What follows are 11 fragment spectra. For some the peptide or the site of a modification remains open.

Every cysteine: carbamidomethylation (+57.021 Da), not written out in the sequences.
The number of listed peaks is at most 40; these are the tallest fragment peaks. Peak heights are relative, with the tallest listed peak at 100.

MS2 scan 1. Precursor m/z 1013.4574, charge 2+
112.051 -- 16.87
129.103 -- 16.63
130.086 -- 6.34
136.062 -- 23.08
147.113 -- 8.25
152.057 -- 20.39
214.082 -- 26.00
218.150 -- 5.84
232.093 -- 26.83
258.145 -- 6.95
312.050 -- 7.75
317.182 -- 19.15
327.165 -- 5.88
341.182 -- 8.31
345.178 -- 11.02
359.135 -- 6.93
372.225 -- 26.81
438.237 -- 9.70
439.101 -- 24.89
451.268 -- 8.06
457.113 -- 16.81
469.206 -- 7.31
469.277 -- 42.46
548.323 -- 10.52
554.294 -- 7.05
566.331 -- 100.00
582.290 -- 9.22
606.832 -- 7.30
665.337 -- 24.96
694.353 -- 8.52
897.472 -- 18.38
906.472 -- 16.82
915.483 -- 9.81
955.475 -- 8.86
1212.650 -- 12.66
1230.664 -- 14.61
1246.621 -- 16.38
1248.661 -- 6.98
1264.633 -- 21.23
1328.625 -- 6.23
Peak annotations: no assignments
Interpretation: unassigned
Observed mass: 2024.900 Da

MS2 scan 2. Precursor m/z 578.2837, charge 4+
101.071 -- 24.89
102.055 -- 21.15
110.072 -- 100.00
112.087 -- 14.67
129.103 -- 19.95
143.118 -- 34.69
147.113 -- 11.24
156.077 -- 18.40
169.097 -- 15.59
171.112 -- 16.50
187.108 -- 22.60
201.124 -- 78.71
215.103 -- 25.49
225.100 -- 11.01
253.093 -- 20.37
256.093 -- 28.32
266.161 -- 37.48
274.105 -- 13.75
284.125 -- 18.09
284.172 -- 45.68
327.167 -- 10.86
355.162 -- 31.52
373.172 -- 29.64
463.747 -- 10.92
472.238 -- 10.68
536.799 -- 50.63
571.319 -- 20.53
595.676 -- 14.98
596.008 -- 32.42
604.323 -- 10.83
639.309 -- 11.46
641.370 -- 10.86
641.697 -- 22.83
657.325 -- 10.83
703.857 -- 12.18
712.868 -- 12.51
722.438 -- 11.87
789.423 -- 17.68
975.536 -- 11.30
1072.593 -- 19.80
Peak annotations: no assignments
Interpretation: none found
Observed mass: 2309.106 Da

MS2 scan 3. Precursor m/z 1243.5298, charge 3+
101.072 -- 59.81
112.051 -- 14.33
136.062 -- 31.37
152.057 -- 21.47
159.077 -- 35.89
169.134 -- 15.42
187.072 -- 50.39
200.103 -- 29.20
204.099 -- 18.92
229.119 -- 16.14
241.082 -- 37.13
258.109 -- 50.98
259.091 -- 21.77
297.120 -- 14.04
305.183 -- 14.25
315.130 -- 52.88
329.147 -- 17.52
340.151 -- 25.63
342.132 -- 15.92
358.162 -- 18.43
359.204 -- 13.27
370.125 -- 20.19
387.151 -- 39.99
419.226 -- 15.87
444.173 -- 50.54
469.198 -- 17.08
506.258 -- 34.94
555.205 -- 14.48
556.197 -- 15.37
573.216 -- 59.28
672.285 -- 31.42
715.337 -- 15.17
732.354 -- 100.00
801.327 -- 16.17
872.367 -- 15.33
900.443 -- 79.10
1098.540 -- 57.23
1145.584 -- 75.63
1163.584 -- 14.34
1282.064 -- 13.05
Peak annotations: no assignments
Interpretation: unknown
Observed mass: 3727.568 Da

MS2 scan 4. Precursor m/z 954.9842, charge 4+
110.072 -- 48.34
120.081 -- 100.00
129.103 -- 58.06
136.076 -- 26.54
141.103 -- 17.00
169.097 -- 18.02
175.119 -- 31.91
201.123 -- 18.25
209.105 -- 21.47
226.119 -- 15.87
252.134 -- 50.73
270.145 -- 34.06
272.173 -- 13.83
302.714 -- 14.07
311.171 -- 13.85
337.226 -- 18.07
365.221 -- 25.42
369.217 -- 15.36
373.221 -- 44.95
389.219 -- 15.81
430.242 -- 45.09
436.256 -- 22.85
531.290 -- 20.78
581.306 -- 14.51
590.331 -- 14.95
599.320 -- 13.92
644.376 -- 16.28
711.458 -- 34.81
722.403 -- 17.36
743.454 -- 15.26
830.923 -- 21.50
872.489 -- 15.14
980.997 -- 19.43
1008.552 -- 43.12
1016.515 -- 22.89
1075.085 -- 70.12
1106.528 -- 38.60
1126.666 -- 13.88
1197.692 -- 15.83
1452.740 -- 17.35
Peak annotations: no assignments
Interpretation: unknown
Observed mass: 3815.908 Da

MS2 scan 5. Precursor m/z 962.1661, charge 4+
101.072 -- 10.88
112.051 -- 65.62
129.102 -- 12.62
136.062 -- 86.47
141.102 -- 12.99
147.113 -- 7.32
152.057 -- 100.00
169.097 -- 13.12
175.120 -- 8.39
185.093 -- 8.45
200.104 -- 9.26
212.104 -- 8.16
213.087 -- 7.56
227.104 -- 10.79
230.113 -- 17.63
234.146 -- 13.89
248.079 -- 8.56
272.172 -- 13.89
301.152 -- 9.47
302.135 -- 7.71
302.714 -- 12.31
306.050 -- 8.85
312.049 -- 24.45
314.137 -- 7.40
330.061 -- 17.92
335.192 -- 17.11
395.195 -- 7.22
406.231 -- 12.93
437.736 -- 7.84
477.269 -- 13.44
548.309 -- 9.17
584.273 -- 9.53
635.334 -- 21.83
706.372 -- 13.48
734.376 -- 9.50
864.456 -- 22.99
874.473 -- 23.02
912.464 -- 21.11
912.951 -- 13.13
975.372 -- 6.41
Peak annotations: no assignments
Interpretation: none found
Observed mass: 3844.635 Da

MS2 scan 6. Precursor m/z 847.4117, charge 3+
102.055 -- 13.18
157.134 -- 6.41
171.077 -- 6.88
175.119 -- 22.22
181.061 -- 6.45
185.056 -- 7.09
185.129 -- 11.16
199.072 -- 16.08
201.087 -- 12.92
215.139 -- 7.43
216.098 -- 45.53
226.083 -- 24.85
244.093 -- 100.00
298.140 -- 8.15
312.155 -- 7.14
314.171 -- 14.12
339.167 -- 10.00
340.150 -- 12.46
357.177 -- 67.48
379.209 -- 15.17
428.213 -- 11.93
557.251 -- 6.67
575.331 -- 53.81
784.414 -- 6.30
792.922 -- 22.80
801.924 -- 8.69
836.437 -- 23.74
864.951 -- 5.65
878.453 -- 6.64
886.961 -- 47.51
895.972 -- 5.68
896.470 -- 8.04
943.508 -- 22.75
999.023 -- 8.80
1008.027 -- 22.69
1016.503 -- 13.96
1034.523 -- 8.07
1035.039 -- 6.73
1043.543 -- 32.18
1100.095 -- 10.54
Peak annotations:
175.12 y1 +R
379.21 y3 +GF
575.33 y5 +PV
244.09 b2 +NE
357.18 b3 +L
428.21 b4 +A
1016.50 y10-H3PO4
792.92 y15-H3PO4^2
836.44 y16-H3PO4^2
886.96 y17-H3PO4^2
943.51 y18-H3PO4^2
1008.03 y19-H3PO4^2
1043.54 y20-H3PO4^2
226.08 b2-H2O
339.17 b3-H2O
340.15 b3-NH3
216.10 a2
157.13 LA-CO internal
185.13 LA internal
201.09 AE internal
215.14 LT internal
314.17 ELA internal
102.06 E immonium
Interpretation: NELAELTSPTLTRPGSMS[Phospho]PVGFR
Posterior probability: 70%
Next best: NELAELTS[Phospho]PTLTRPGSMSPVGFR 15%; NELAELTSPTLTRPGS[Phospho]MSPVGFR 10%
Observed mass: 2539.213 Da

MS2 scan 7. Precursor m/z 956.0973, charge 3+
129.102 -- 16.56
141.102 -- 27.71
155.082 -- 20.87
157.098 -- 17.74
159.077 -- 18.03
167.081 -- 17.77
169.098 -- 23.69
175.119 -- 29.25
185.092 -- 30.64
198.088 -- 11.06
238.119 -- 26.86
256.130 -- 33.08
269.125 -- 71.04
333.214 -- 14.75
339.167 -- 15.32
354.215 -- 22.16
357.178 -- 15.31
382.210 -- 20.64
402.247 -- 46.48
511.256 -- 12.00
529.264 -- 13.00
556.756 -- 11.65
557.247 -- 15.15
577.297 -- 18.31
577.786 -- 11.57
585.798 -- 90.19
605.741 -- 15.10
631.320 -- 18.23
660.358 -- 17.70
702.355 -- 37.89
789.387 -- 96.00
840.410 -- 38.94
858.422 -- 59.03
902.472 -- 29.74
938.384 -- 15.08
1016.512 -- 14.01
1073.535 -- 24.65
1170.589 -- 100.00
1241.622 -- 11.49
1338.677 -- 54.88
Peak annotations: no assignments
Interpretation: not identified
Observed mass: 2865.270 Da

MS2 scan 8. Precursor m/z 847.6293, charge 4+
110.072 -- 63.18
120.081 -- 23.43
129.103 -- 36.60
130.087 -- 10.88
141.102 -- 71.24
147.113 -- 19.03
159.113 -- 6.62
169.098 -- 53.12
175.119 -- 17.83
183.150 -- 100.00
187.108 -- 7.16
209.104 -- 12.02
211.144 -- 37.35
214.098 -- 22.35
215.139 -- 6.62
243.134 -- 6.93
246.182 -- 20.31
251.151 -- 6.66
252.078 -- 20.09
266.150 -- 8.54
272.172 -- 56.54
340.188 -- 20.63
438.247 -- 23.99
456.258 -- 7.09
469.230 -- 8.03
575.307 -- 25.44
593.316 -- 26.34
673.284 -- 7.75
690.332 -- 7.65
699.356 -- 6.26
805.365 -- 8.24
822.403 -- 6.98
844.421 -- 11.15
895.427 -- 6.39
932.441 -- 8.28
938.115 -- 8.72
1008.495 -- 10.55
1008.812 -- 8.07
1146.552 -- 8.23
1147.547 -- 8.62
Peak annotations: no assignments
Interpretation: no peptide assigned
Observed mass: 3386.488 Da

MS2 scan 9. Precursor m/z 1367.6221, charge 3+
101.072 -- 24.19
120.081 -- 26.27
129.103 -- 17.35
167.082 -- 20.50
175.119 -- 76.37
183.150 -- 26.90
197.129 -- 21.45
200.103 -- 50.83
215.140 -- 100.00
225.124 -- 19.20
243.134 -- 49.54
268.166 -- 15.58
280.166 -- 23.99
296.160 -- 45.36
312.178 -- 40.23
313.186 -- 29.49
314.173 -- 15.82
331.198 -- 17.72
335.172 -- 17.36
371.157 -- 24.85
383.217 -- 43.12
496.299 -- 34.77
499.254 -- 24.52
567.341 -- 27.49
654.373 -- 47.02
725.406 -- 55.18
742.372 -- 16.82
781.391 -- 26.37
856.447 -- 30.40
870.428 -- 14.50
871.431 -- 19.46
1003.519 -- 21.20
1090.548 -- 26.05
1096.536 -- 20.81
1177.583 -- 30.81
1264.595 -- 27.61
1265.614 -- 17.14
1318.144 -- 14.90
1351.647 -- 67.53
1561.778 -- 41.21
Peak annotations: no assignments
Interpretation: no confident match
Observed mass: 4099.844 Da

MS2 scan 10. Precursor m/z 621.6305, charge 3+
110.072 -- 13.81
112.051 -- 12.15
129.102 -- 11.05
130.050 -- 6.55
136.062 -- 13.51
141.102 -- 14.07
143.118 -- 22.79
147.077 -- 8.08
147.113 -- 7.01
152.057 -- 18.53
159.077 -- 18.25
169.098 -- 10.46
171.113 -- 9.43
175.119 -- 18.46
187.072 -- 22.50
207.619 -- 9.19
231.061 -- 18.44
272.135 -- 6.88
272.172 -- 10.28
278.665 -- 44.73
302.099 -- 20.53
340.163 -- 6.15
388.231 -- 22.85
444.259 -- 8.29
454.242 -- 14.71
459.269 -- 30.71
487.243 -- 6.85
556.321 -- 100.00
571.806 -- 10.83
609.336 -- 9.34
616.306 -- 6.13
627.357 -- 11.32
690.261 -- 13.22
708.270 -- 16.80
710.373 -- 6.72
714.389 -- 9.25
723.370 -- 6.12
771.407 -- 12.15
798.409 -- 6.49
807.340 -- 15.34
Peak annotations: no assignments
Interpretation: unknown
Observed mass: 1861.870 Da

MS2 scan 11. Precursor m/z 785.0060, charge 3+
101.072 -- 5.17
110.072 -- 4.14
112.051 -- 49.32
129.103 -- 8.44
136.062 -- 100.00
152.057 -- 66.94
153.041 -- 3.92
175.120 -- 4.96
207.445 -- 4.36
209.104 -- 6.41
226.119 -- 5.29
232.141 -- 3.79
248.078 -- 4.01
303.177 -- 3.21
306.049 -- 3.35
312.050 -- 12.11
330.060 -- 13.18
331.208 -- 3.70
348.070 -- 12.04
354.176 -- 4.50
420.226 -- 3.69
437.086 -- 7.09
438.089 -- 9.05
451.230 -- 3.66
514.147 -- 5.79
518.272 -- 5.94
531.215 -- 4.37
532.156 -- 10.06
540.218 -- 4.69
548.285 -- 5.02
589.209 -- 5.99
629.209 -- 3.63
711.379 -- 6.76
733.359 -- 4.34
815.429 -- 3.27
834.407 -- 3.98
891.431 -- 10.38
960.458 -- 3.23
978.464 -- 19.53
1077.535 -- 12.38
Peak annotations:
175.12 y1 +R
232.14 y2 +G
303.18 y3 +A
518.27 y5 +SQ
733.36 y7 +SQ
834.41 y8 +T
891.43 y9 +G
978.46 y10 +S
1077.54 y11 +V
209.10 b2 +HA
589.21 b10^2
960.46 y10-H2O
532.16 b5-H3PO4
629.21 b6-H3PO4
540.22 b10-H3PO4^2
354.18 PQQ internal
420.23 PPPQ internal
451.23 PPQQ internal
548.29 PPPQQ internal
101.07 Q immonium
110.07 H immonium
Interpretation: HASS[Phospho]S[Phospho]PPPQQVVSGTSQSQAGR
Posterior probability: 45%
Next best: HAS[Phospho]SS[Phospho]PPPQQVVSGTSQSQAGR 45%; HAS[Phospho]S[Phospho]SPPPQQVVSGTSQSQAGR 10%
Observed mass: 2351.996 Da

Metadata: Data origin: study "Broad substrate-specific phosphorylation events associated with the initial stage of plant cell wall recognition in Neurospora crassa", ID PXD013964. The sample was prepared from Neurospora crassa. Mycelia lysed, reduced, alkylated, trypsin digested, C18 desalted; 200 µg peptides enriched for phosphopeptides by Fe3+-NTA IMAC; label-free LC-MS/MS on Q Exactive (HF) for global and phospho-proteome.